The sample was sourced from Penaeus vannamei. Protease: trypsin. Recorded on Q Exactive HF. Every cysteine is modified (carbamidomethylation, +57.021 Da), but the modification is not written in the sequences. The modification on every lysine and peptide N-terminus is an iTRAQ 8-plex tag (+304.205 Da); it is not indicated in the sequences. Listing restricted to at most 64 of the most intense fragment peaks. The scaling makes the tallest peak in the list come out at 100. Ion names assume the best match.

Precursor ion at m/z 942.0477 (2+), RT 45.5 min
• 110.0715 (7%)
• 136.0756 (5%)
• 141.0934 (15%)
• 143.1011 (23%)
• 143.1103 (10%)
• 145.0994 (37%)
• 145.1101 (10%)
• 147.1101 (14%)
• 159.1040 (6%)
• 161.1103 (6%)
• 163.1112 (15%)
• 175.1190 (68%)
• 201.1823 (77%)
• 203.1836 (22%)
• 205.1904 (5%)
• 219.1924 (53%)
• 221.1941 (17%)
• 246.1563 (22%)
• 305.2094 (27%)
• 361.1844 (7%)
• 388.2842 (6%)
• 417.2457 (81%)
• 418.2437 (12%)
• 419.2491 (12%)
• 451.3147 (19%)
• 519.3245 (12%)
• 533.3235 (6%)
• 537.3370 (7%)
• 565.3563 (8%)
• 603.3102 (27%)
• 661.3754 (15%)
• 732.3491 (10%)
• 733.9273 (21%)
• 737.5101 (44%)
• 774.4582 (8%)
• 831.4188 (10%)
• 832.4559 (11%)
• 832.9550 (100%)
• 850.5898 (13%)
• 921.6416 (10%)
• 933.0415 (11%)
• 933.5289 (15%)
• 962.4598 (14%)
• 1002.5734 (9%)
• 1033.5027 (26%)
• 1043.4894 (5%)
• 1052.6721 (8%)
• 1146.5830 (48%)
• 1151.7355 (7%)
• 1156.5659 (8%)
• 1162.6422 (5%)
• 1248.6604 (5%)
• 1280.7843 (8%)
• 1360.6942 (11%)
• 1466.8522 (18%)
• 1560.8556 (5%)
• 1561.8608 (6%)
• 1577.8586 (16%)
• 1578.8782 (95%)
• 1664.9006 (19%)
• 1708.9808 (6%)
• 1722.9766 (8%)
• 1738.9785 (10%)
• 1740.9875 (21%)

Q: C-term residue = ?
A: Arginine, written R.

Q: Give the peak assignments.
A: 175.1190 = y1 +R, 417.2457 = y3 +LE, 603.3102 = y5 +AD, 732.3491 = y6 +E, 831.4188 = y7 +V, 962.4598 = y8 +M, 1033.5027 = y9 +A, 1146.5830 = y10 +L, 737.5101 = b1 +K, 850.5898 = b2 +L, 921.6416 = b3 +A, 1052.6721 = b4 +M, 1151.7355 = b5 +V, 1280.7843 = b6 +E, 1466.8522 = b8 +AD, 733.9273 = b8(2+), 1708.9808 = b10 +LE, 933.0415 = precursor-H2O(2+), 933.5289 = precursor-NH3(2+)

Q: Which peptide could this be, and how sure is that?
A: KLAMVEADLER
Match confidence: 0.99

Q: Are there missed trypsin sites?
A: 1, after K1.

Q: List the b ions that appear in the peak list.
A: b1, b2, b3, b4, b5, b6, b8 and b10.

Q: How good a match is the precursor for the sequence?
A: From the calculated m/z, 942.0476, an error of +0.1 ppm follows.